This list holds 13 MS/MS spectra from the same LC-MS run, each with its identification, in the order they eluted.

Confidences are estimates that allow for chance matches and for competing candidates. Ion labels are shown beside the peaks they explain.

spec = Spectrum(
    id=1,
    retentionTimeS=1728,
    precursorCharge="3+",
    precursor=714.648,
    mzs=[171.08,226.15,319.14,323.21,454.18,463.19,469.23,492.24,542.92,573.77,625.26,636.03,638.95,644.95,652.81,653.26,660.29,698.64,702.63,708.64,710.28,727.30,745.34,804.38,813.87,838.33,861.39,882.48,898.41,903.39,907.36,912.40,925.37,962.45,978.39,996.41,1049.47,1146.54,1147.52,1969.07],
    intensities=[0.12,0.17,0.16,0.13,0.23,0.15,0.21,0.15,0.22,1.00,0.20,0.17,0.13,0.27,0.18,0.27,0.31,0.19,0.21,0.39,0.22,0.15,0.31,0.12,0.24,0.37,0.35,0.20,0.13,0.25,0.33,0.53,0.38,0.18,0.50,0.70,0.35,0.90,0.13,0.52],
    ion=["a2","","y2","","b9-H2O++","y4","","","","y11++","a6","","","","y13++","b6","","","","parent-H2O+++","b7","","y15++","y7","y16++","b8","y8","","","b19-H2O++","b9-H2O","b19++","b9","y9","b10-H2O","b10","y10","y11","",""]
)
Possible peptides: {"[Gln->pyro-Glu]-QSESTHGQSAPSTGGRQGSHY": "99%"}
Protein: Filaggrin (FLG, P20930); Position in protein: 2099-2119

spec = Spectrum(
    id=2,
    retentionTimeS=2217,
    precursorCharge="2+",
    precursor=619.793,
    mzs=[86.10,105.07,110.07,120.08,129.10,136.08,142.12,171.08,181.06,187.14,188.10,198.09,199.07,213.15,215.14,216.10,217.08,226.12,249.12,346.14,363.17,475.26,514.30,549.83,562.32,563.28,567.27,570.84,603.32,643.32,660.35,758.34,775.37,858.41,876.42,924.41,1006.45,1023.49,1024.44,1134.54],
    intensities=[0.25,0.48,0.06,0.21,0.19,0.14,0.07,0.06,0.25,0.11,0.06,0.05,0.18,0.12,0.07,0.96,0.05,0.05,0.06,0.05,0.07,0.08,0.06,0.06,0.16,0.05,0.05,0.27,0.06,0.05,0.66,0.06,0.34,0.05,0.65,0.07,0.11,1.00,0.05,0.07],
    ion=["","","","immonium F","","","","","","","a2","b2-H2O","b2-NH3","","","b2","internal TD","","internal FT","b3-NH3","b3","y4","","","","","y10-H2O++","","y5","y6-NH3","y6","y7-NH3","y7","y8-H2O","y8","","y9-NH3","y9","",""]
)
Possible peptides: {"SQFTDGQRNSV": "99%"}
Protein: Nuclear transcription factor Y subunit gamma (NFYC, Q13952); Position in protein: 309-319

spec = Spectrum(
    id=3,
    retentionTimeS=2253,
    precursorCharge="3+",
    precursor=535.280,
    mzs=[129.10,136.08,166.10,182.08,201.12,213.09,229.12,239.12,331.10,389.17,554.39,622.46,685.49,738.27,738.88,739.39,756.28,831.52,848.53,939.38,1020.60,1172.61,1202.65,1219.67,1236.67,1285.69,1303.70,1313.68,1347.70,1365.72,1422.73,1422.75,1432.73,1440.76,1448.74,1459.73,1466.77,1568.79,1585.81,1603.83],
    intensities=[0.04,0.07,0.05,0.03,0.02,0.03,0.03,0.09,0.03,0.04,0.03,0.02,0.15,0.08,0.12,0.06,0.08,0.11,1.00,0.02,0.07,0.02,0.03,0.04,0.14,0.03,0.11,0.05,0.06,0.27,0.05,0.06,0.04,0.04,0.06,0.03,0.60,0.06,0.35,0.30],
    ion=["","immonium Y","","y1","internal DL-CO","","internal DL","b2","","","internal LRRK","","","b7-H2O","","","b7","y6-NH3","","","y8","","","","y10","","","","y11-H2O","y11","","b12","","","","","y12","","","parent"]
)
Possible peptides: {"HTESEGDLRRKLY": "99%"}
Protein: BLOC-3 complex member HPS1 (HPS1, Q92902); Position in protein: 98-110

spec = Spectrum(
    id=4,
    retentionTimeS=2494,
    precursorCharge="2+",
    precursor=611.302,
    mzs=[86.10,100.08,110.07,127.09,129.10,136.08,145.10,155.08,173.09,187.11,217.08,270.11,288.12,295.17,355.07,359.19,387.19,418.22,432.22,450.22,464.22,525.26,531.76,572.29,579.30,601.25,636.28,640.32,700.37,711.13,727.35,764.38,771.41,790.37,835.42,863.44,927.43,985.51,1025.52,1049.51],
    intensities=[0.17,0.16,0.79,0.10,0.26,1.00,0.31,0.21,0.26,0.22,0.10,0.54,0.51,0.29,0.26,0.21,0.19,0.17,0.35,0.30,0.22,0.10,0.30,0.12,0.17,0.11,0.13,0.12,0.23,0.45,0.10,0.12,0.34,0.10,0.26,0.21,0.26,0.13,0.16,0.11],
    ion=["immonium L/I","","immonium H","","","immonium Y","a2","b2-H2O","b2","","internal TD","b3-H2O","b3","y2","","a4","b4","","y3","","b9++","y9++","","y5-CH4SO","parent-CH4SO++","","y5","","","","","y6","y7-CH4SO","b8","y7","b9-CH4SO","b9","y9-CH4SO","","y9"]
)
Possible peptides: {"ATDVAKGM[Oxidation]HYL": "99%"}
Protein: Mitogen-activated protein kinase kinase kinase 20 (MAP3K20, Q9NYL2); Position in protein: 111-121

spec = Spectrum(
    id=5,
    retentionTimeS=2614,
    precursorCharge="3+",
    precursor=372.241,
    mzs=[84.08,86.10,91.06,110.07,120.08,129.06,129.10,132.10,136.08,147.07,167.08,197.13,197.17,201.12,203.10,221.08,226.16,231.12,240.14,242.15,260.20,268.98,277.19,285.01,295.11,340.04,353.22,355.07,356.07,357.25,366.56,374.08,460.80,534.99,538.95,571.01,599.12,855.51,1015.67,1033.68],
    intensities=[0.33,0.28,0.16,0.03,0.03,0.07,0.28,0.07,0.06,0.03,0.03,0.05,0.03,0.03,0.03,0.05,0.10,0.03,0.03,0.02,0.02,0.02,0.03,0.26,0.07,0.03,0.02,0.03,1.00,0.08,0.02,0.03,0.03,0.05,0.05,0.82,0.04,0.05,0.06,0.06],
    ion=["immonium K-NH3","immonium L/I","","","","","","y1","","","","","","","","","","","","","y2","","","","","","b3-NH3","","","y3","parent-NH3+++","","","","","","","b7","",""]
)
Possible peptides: {"KLQKM[Oxidation]LPKL": "90%"}
Protein: Protein regulator of cytokinesis 1 (PRC1, O43663); Position in protein: 394-402

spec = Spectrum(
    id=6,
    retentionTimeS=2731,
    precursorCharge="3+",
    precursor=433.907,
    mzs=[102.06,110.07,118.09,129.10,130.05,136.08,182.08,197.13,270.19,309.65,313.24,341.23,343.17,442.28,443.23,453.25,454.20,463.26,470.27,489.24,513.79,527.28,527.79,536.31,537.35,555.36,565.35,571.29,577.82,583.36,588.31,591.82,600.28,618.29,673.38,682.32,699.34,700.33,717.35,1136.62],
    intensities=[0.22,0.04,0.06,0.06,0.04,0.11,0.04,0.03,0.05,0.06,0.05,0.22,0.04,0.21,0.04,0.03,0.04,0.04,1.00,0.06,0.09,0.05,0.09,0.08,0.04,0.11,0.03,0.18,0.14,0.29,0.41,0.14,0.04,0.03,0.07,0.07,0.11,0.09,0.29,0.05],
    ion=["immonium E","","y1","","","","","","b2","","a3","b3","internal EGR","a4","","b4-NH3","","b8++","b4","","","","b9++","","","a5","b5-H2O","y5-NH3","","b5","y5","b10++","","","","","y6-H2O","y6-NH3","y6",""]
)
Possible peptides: {"RLAELEGREQV": "99%"}
Protein: E3 ubiquitin-protein ligase TRIM56 (TRIM56, Q9BRZ2); Position in protein: 291-301

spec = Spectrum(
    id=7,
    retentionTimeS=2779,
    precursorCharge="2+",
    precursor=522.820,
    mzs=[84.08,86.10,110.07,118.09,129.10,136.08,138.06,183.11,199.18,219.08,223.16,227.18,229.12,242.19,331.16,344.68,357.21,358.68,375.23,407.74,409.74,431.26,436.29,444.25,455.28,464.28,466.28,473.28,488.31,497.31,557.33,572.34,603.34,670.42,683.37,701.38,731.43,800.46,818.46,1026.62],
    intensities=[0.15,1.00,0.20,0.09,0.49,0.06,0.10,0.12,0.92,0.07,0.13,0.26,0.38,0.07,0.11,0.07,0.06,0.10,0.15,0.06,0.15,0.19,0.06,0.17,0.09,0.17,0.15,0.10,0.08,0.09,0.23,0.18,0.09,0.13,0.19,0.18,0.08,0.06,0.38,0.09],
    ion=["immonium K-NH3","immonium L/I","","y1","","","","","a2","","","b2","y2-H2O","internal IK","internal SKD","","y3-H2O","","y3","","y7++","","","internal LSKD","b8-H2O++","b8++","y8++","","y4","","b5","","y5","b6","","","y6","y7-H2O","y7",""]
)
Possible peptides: {"LLSKDIKEV": "99%"}
Protein: Synemin (SYNM, O15061); Position in protein: 707-715

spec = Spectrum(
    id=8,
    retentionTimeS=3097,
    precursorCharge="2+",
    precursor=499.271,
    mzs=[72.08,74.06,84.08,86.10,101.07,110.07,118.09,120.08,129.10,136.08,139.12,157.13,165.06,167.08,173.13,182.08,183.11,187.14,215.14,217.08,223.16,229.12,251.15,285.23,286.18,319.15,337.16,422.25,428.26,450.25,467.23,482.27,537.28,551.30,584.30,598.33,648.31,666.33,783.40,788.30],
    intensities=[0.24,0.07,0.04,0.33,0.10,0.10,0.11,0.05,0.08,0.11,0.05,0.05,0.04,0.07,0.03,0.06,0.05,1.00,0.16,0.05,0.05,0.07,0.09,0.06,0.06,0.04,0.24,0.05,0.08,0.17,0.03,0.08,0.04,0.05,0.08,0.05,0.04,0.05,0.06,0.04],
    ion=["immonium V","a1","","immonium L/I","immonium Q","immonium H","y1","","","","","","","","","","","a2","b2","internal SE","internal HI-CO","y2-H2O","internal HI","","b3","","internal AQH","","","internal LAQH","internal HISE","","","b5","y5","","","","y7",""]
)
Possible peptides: {"TLAQHISEV": "98%"}
Protein: Nuclear receptor corepressor 2 (NCOR2, Q9Y618); Position in protein: 2131-2139

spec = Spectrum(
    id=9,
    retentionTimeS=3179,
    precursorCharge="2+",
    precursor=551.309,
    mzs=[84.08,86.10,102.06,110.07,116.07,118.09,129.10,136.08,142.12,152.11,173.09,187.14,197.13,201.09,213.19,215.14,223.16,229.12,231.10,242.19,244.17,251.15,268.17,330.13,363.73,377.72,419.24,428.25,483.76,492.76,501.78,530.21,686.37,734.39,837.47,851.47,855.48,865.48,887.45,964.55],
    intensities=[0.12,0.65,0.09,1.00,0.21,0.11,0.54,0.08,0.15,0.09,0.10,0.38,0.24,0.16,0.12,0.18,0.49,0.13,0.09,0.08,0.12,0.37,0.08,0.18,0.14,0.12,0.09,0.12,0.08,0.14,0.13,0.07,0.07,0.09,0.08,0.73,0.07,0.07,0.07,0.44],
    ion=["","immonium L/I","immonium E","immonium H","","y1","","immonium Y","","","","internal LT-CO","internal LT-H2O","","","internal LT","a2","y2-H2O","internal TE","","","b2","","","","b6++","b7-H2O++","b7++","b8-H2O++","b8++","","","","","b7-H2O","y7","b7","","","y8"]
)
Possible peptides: {"HLYRALTEV": "99%"}
Protein: Cadherin EGF LAG seven-pass G-type receptor 2 (CELSR2, Q9HCU4); Position in protein: 2463-2471

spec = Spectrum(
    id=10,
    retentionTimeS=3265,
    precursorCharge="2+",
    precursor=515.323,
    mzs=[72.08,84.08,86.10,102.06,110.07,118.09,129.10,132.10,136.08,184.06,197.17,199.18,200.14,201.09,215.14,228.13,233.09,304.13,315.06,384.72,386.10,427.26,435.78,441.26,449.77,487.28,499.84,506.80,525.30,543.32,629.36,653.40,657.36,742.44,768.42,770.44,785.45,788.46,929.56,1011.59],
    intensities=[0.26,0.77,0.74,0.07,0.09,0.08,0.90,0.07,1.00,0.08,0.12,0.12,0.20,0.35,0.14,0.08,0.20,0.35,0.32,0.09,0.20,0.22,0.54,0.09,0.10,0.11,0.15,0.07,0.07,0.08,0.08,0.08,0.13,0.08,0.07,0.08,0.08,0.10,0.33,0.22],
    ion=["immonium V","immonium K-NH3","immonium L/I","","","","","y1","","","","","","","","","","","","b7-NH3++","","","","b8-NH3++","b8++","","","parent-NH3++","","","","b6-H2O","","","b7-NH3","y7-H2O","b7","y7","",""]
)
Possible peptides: {"KLDSKVNII": "90%"}

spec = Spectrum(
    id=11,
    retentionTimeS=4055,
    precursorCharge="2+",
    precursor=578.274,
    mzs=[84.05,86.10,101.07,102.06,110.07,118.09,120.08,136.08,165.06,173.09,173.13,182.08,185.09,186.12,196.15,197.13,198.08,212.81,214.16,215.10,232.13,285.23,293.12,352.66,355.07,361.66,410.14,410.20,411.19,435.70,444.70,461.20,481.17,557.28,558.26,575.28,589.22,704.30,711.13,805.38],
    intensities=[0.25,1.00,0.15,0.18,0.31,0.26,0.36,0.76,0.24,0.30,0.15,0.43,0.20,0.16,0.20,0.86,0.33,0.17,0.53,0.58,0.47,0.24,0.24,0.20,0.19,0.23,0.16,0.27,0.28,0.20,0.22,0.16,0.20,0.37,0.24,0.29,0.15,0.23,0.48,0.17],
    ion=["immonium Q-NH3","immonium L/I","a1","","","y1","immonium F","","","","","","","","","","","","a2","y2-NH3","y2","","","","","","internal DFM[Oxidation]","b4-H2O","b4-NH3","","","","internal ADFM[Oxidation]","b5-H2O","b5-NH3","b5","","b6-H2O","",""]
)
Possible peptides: {"QIADFM[Oxidation]TTNV": "90%"}
Protein: Alpha-adducin (ADD1, P35611); Position in protein: 93-102

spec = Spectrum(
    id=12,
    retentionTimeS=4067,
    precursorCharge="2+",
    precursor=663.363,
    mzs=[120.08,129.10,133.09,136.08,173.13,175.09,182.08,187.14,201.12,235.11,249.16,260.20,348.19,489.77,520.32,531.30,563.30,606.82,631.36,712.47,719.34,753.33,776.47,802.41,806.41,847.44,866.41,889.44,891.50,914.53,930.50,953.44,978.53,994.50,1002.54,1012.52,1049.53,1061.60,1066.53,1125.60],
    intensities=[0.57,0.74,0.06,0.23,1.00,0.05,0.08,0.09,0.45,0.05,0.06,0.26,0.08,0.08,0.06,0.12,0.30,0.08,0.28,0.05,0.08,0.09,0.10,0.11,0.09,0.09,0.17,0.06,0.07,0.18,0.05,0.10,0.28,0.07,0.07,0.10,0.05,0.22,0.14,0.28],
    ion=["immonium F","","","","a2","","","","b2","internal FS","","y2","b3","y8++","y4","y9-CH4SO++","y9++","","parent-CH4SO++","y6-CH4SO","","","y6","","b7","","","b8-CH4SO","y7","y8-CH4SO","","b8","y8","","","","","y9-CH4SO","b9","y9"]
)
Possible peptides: {"SLFSDKQM[Oxidation]IKL": "99%"}
Protein: DNA replication licensing factor MCM4 (MCM4, P33991); Position in protein: 344-354

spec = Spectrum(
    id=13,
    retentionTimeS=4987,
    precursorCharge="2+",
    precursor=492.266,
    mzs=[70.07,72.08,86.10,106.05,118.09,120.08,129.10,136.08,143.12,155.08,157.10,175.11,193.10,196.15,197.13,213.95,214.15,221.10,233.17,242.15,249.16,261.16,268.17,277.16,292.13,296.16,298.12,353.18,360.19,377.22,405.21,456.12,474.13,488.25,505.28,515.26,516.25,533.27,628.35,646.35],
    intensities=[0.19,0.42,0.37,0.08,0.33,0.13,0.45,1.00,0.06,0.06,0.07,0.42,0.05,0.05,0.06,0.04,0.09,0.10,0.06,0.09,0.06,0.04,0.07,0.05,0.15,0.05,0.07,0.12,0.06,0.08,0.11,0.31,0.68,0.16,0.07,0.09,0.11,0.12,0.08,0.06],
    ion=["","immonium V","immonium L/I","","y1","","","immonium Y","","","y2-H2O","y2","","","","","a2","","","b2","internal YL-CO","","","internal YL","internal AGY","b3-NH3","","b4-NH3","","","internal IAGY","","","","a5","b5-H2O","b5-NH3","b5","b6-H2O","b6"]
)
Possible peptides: {"QIAGYLYGV": "99%"}
Protein: Pre-mRNA-processing-splicing factor 8 (PRPF8, Q6P2Q9); Position in protein: 2123-2131

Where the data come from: The sample was prepared from Homo sapiens. Recorded for this sample: extract: MHC class I immunoprecipitated peptides. Take into account that no protease digestion was applied to these peptides. Tandem mass spectra were obtained on orbitrap.